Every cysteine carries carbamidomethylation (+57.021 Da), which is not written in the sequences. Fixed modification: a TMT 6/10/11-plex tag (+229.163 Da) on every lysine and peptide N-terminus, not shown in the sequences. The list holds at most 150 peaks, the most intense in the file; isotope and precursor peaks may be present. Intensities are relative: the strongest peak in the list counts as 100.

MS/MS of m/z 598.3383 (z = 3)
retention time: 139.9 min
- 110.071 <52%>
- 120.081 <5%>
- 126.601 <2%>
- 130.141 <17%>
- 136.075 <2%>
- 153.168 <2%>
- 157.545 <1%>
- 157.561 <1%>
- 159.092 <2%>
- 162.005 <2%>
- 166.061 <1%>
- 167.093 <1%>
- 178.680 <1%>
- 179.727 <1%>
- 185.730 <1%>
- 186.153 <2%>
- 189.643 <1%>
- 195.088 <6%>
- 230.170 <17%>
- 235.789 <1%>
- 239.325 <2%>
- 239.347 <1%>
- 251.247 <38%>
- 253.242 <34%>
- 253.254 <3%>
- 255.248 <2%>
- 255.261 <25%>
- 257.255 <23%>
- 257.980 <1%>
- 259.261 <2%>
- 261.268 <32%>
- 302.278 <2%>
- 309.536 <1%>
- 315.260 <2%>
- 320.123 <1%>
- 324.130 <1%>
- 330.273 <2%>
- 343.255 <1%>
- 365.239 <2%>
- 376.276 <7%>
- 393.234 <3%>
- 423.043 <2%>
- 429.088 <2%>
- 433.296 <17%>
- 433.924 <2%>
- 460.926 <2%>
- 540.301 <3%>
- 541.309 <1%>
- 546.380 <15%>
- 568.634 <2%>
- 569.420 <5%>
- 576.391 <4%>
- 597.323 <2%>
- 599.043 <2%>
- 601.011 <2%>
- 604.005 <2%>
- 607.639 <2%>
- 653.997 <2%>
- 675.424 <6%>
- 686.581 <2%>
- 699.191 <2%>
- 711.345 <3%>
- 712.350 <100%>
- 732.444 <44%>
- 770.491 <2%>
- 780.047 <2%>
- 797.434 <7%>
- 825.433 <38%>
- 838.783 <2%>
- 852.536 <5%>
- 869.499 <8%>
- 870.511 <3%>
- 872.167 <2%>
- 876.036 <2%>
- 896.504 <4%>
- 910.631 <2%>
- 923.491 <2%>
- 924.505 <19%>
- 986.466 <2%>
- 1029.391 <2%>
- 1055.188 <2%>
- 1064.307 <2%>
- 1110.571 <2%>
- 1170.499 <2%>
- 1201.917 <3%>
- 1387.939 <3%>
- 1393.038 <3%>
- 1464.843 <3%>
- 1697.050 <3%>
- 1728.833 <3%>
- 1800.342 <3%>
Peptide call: YFGDIVHGELGK
Confidence in the match: firm
Also possible: nothing close
Mods: only the fixed ones; Formula: C78[13C]8H131N17[15N]2O22; Calculated mass: 1791.9925 Da; Error: +0.3 ppm; Bond coverage: 10 of 11; Species: Mytilus galloprovincialis; Neutral mass: 1791.993 Da
Fragment ions:
| m/z | ion |
|---|---|
| 110.07 | immonium H |
| 120.08 | immonium F |
| 130.14 | reporter |
| 136.08 | immonium Y |
| 167.09 | int. HG-CO |
| 195.09 | int. HG |
| 230.17 | cleaved tag |
| 320.12 | int. FGD |
| 324.13 | int. HGE |
| 365.24 | a1 |
| 376.28 | y1 |
| 393.23 | b1 |
| 433.30 | y2 |
| 540.30 | b2 |
| 541.31 | b2+i |
| 546.38 | y3 |
| 675.42 | y4 |
| 712.35 | b4 |
| 732.44 | y5 |
| 797.43 | a5 |
| 825.43 | b5 |
| 869.50 | y6 |
| 896.50 | a6 |
| 924.51 | b6 |

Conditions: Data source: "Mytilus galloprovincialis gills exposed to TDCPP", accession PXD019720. Organism(s): Mytilus galloprovincialis. The proteins were cleaved with trypsin. Spectra from LTQ Orbitrap Elite.